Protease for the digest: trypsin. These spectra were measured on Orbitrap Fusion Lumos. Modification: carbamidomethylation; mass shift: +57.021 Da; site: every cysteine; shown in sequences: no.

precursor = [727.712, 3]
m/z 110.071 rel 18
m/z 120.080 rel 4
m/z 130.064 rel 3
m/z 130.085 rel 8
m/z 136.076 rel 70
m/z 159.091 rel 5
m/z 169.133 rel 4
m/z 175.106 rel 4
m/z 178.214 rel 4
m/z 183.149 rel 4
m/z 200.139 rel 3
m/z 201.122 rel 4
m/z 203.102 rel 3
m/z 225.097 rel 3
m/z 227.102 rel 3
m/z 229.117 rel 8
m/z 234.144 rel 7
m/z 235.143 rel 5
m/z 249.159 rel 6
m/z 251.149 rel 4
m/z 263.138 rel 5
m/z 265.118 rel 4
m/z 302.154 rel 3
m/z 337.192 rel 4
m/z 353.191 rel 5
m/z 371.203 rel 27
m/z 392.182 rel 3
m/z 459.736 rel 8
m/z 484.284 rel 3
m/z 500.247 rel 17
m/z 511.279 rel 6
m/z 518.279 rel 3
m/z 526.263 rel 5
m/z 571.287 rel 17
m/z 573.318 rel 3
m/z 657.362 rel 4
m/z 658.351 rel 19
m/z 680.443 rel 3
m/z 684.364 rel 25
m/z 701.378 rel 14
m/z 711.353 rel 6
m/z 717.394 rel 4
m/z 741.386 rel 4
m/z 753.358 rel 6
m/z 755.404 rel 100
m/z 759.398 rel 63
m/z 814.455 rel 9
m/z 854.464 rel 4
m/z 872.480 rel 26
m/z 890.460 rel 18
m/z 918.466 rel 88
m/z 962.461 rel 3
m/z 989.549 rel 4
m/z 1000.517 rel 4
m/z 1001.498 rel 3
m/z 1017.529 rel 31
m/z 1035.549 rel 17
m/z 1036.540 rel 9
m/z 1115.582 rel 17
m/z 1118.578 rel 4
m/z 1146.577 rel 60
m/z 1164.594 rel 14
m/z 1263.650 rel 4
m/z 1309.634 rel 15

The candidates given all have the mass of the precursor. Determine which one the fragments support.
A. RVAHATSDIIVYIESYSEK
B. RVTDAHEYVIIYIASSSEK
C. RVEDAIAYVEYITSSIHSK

RVEDAIAYVEYITSSIHSK, listed as C. Count the b and y ions that match: 0 for A, 0 for B and 19 for C.

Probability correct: 0.99
Assigned peaks: 110.07 is imm. H, 120.08 is b2-NH3++, 130.09 is y1-NH3, 136.08 is imm. Y, 201.12 is internal SI, 225.10 is internal HS, 229.12 is internal VE, 234.14 is y2, 235.14 is internal YV-CO, 251.15 is internal IH, 263.14 is internal YV, 353.19 is y3-H2O, 371.20 is y3, 392.18 is internal YVE, 459.74 is b8++, 484.28 is y4, 500.25 is b4, 518.28 is y9++, 571.29 is b5, 658.35 is y6, 684.36 is b6, 741.39 is y7-H2O, 755.40 is b7, 759.40 is y7, 854.46 is y8-H2O, 872.48 is y8, 918.47 is b8, 1000.52 is b9-NH3, 1017.53 is b9, 1035.55 is y9, 1118.58 is a10, 1146.58 is b10, 1164.59 is y10, 1263.65 is y11, 1309.63 is b11